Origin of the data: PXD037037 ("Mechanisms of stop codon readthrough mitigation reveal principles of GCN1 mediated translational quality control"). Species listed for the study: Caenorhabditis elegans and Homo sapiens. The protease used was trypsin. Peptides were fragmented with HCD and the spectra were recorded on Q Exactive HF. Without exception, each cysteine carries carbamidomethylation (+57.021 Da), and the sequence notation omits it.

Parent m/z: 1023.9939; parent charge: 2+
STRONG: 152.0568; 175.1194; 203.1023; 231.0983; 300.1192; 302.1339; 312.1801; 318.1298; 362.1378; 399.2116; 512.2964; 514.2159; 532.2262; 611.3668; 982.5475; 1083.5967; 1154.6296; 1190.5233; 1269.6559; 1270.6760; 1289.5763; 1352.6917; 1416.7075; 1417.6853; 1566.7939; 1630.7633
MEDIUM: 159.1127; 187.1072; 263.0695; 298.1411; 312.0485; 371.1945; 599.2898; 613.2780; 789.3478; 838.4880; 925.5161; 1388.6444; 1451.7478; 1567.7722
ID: TESVDVM[Oxidation]DATGSNIVLSHR
ID confidence: confident, 99%
Formula: C83H139N25O33S | Calculated monoisotopic mass: 2045.9688 Da | Precursor error: +2.2 ppm | Matched intensity: 80% | Source protein: NADH-ubiquinone oxidoreductase 75 kDa subunit, mitochondrial (nuo-5, Q9N4Y8) | Protein positions: 251-269 | Residues whose order the peaks leave open: T1-E2, V4-D5, N13-I14
Annotated peaks:
  159.1127 int(SV-CO)
  175.1194 y1
  187.1072 int(SV)
  203.1023 a2
  231.0983 b2
  263.0695 int(M[Oxidation]D)
  300.1192 b3-H2O
  302.1339 int(SVD)
  312.1801 y2
  318.1298 b3
  362.1378 int(DVM[Oxidation])
  399.2116 y3
  512.2964 y4
  514.2159 b5-H2O
  532.2262 b5
  611.3668 y5
  613.2780 b6-H2O
  838.4880 y7
  925.5161 y8
  982.5475 y9
  1083.5967 y10
  1154.6296 y11
  1269.6559 y12
  1352.6917 y13-CH4SO
  1416.7075 y13
  1566.7939 y15-CH4SO